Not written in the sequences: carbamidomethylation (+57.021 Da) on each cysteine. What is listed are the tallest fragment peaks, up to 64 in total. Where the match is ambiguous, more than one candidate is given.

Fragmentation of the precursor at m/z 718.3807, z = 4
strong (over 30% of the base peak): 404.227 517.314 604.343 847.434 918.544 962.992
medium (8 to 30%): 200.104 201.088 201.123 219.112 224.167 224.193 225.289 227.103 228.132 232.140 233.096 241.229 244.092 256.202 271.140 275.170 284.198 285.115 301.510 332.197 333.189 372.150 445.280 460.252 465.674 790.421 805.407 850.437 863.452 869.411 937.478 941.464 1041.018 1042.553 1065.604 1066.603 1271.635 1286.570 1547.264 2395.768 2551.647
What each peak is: 232.140 y_2, 333.189 y_3, 404.227 y_4, 517.314 y_5, 604.343 y_6, 790.421 y_7, 847.434 y_8, 200.104 b_2, 271.140 b_3, 1271.635 b_13, 962.992 b_20++
Putative IDs:
  AQAAALLSHAEAHPGLALSDVGWSLATGR | fairly confident
Modifications: none | Theoretical neutral mass: 2869.4835 Da | Mass error: +3.6 ppm | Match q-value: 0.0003 | Precursor neutral mass: 2869.494 Da | Order not shown by the fragments: A1-Q2, A4-H13, P14-D20, G28-R29

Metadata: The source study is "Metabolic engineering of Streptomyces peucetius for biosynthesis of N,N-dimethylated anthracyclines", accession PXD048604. The origin of the sample is Streptomyces peucetius subsp. caesius. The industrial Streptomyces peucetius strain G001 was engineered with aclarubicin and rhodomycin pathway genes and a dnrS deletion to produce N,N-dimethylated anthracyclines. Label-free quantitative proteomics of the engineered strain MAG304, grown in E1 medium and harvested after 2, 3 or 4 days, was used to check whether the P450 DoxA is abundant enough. The peptides result from digestion with trypsin. Spectra were recorded on Q Exactive HF using HCD fragmentation.